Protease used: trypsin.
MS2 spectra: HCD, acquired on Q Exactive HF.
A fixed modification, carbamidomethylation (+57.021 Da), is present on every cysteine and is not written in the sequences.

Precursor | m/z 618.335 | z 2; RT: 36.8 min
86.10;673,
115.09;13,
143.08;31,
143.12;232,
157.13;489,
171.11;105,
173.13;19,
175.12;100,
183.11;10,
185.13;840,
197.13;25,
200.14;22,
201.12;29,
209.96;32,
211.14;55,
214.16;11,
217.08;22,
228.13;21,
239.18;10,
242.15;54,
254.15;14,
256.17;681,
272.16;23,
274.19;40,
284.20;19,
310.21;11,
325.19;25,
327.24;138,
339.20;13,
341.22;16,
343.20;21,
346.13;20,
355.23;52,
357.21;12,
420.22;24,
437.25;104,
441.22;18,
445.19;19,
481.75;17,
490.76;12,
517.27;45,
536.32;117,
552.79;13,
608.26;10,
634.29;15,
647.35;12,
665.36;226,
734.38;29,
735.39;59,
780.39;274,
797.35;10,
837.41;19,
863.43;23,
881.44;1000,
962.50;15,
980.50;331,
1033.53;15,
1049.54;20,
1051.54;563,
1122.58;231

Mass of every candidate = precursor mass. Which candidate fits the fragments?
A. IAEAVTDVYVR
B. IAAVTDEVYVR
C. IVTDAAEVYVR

Answer: B, IAAVTDEVYVR. Matched b and y ions per candidate: 8 for A, 15 for B and 7 for C.

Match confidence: 99%
Annotated peaks:
- L/I immonium, 86.10
- int(AA-CO), 115.09
- int(AA), 143.08
- int(AV-CO), 143.12
- a2, 157.13
- int(AV), 171.11
- int(VT-CO), 173.13
- y1, 175.12
- int(VT-H2O), 183.11
- b2, 185.13
- int(VT), 201.12
- int(TD), 217.08
- int(AAV), 242.15
- int(AVT-H2O), 254.15
- b3, 256.17
- int(AVT), 272.16
- y2, 274.19
- a4, 327.24
- int(AAVT), 343.20
- int(TDE), 346.13
- b4, 355.23
- y3-NH3, 420.22
- y3, 437.25
- y7++, 441.22
- int(VTDE), 445.19
- y8-H2O++, 481.75
- y8++, 490.76
- y9-H2O++, 517.27
- y4, 536.32
- y10-H2O++, 552.79
- y5-H2O, 647.35
- y5, 665.36
- y6, 780.39
- y7-H2O, 863.43
- y7, 881.44
- y8, 980.50
- y9-H2O, 1033.53
- y9, 1051.54
- y10, 1122.58